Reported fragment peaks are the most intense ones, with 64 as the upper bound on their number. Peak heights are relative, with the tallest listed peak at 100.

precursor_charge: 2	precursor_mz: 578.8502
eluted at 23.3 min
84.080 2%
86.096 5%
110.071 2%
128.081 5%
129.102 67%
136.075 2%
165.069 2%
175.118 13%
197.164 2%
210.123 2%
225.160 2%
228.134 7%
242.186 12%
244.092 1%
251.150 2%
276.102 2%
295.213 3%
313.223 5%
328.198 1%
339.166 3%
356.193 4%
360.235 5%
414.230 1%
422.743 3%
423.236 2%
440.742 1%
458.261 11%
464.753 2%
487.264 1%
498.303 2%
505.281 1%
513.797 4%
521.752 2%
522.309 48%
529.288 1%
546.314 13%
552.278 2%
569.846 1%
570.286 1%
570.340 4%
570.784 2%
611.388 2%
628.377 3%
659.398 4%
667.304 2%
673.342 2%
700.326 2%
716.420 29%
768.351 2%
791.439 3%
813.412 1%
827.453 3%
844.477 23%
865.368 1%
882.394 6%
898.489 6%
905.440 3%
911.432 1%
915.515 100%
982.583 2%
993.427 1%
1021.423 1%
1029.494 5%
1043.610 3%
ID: no confident match
Observed mass: 1155.686 Da

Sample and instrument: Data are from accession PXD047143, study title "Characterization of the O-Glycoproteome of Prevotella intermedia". Organism: Prevotella intermedia ATCC 25611 = DSM 20706. Experimental condition: strain: ATCC 25611. Proteins were proteolysed with trypsin. For these measurements the instrument was Orbitrap Fusion Lumos.